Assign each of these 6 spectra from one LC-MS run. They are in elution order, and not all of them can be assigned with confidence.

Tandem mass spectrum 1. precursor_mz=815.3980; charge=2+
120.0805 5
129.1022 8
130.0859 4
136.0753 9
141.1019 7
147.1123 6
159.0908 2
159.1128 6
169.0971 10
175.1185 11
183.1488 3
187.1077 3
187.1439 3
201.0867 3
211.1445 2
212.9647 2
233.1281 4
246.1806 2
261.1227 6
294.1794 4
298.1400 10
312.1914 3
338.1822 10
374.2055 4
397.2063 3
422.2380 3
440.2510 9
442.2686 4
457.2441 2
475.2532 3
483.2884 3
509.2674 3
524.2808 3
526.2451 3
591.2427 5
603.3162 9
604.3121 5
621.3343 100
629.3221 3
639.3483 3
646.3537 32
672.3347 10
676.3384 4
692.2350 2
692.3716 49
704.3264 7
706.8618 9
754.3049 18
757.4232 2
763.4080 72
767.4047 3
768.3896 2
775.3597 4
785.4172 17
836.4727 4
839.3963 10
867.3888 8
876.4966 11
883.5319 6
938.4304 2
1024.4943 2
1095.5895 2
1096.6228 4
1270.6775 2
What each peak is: y1 +R 175.1185; y2 +Y 338.1822; y4 +SV 524.2808; y5 +P 621.3343; y6 +A 692.3716; y7 +A 763.4080; y8 +L 876.4966; b2 +YP 261.1227; b3 +I 374.2055; b4 +T 475.2532; b5 +Q 603.3162; b6 +C(triox) 754.3049; b7 +L 867.3888; b8 +A 938.4304; y5-17 604.3121; y12-18(2+) 676.3384; b4-18 457.2441; a2 233.1281; a7 839.3963; internal AP-28 141.1019; internal SV-28 159.1128; internal AP 169.0971; internal PI-28 183.1488; internal SV 187.1077; internal PI 211.1445; internal PIT-18 294.1794; internal PIT 312.1914; internal PITQ 440.2510; internal PITQC(triox) 591.2427; internal PITQC(triox)L 704.3264; immonium Y 136.0753
Candidate sequences:
#1 YPITQC(triox)LAAPSVYR	probable, 90%
Precursor error: -3.3 ppm; Intensity explained: 70%; From protein: Acyl-coenzyme A synthetase ACSM1, mitochondrial (ACSM1, Q9BEA2); Position in protein: 309-322; Species: Bos taurus; Order not fixed by the main ion series: Y1-P2, S11-V12

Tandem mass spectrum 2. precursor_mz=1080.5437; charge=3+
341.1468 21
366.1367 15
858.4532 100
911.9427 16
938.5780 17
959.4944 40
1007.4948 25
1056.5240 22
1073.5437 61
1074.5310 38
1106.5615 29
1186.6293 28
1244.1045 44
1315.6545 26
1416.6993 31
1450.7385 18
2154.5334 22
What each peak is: y7 858.4532; y8 +T 959.4944; y9 +N 1073.5437; y10 +L 1186.6293; y11 +E 1315.6545; y12 +T 1416.6993; b9 1007.4948; b10 +V 1106.5615; b17(2+) 911.9427; y9-17 1056.5240; prec-17(3+) 1074.5310
Candidate sequences:
#1 VMPHTEAQIVNTETGTLTELNTPGELC(pam)IR via the M+1 peak	probable, 90%
Intensity explained: 75%; From protein: Medium-chain acyl-CoA ligase ACSF2, mitochondrial (ACSF2, Q17QJ1); Position in protein: 436-464; Species: Bos taurus; Order not fixed by the main ion series: V1-I9, N11-L17, P23-R29

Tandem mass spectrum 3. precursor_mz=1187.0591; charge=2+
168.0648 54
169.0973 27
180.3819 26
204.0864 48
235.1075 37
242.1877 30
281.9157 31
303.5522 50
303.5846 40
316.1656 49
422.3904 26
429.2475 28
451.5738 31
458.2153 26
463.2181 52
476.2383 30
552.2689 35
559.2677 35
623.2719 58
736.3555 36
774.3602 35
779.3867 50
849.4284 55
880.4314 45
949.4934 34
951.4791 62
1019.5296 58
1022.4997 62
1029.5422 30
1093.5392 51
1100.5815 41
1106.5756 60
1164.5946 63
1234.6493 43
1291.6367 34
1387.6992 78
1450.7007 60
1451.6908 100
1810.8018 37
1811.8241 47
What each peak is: y4 552.2689; y7 +GAV 779.3867; y8 +T 880.4314; y9 +A 951.4791; y10 +A 1022.4997; y11 +A 1093.5392; y12 +A 1164.5946; y15 +GTE 1451.6908; y18 +TEE 1810.8018; b2 +SF 235.1075; b4 +VE 463.2181; y11-64 1029.5422; y12-64 1100.5815; y15-64 1387.6992; b3-18 316.1656; b7-18 774.3602
Candidate sequences:
#1 SFVEVTEEGTEAAAATGAVVM(ox)MR via the M+1 peak	uncertain, 50%
#2 SFVEVTEEGTEAAAATGAVVMM(ox)R via the M+1 peak	uncertain, 45%
From protein: Serpin B6 (SERPINB6, O02739); Position in protein: 321-343; Species: Bos taurus

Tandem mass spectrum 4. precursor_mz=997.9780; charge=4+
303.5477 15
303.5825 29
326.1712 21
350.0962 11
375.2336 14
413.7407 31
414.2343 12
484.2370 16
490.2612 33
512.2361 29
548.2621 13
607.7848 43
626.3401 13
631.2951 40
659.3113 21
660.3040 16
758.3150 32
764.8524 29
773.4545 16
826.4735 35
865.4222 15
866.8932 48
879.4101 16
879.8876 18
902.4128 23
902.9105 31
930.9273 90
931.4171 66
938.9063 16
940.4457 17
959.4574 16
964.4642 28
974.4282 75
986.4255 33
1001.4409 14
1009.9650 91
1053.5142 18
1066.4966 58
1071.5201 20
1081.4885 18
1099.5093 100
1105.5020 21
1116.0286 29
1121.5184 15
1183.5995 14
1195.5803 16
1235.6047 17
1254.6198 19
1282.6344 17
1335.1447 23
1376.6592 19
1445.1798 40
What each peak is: y6 631.2951; y12(2+) 607.7848; y16(2+) 764.8524; y18(2+) +GF 866.8932; y19(2+) +A 902.4128; y20(2+) +G 930.9273; y21(2+) +S 974.4282; y22(2+) +A 1009.9650; y23(2+) +L 1066.4966; y24(2+) +V 1116.0286; y30(2+) 1445.1798; b9 986.4255; b10 +L 1099.5093; b16(2+) 879.4101; y22-17(2+) 1001.4409; b10-18 1081.4885; a10 1071.5201; internal PLD 326.1712; internal PLDGE 512.2361; y19(2+) iso1 902.9105
Candidate sequences:
#1 EGHSISDM(ox)LLPLDGEFVLASGAGFGAADAGSRPDC(pam)GPGAR via the M+1 peak	probable, 90%
Intensity explained: 56%; From protein: Protein amnionless (AMN, F1MQD9); Position in protein: 62-101; Species: Bos taurus; Order not fixed by the main ion series: E1-L9, P11-F16, G23-F24, G25-D28, A29-D34, C35-R40

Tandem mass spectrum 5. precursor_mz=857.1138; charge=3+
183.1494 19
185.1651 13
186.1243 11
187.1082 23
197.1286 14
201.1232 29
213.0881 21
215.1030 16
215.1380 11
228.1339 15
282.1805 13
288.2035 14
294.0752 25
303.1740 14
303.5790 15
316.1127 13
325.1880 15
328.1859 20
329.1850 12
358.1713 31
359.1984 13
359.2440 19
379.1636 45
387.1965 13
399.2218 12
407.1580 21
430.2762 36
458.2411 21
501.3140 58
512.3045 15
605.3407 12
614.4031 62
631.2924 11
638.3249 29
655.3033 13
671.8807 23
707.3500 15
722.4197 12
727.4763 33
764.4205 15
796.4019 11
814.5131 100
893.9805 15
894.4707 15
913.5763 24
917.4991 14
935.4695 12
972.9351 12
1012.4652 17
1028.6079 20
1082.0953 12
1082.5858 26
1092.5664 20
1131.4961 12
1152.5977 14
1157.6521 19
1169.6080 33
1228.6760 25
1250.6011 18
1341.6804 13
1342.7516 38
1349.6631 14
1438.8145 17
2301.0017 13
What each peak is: y2 +LR 288.2035; y3 +A 359.2440; y4 +A 430.2762; y5 +A 501.3140; y6 +L 614.4031; y7 +L 727.4763; y8 +S 814.5131; y9 +V 913.5763; y10 +D 1028.6079; y11 +E 1157.6521; y12 +A 1228.6760; y14 +PI 1438.8145; y22(2+) 1082.0953; b3 +AAC(triox) 294.0752; b4 +I 407.1580; b12 1131.4961; a4 379.1636; internal PIA 282.1805; internal AED 316.1127
Candidate sequences:
#1 AAC(triox)ISSGVHGISPIAEDVSLLAAALR	probable, 85%
#2 anything else	outside chance, 15%
Precursor error: -0.8 ppm; Intensity explained: 42%; From protein: Monofunctional C1-tetrahydrofolate synthase, mitochondrial (MTHFD1L, Q0VCR7); Position in protein: 298-323; Species: Bos taurus; Order not fixed by the main ion series: A1-C3, S5-S12, P13-I14, L25-R26

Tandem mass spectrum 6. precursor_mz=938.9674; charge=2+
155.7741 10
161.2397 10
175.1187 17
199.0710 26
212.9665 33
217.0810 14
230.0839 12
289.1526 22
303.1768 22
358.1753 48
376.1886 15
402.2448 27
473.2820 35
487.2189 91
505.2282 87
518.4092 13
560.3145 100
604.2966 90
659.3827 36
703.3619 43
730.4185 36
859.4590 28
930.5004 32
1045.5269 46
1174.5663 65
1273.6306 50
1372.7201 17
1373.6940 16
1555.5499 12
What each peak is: y1 +R 175.1187; y2 +Q 303.1768; y3 +V 402.2448; y4 +A 473.2820; y5 +S 560.3145; y6 +V 659.3827; y7 +A 730.4185; y8 +E 859.4590; y9 +A 930.5004; y10 +D 1045.5269; y11 +E 1174.5663; y12 +V 1273.6306; b2 +(fo)-IF 289.1526; b3 +S 376.1886; b4 +E 505.2282; b5 +V 604.2966; b6 +V 703.3619; b3-18 358.1753; b4-18 487.2189; internal SE-18 199.0710; internal SE 217.0810
Candidate sequences:
#1 (fo)-IFSEVVEDAEAVSAVQR	probable, 90%
Precursor error: -0.6 ppm; Intensity explained: 88%; From protein: L-serine deaminase (SDSL, A5PKH5); Position in protein: 247-263; Species: Bos taurus; Order not fixed by the main ion series: I1-F2

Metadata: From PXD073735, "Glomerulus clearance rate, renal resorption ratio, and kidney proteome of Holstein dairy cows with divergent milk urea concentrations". The analysed material came from Bos taurus. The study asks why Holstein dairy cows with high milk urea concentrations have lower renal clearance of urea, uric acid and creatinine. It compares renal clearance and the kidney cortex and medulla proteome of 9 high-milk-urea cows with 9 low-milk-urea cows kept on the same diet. Sample details: strain: German Holstein; material: kidney cortex and medulla; medium: total mixed ration, 15% crude protein. Protease used: trypsin. Acquisition was done on Q Exactive HF.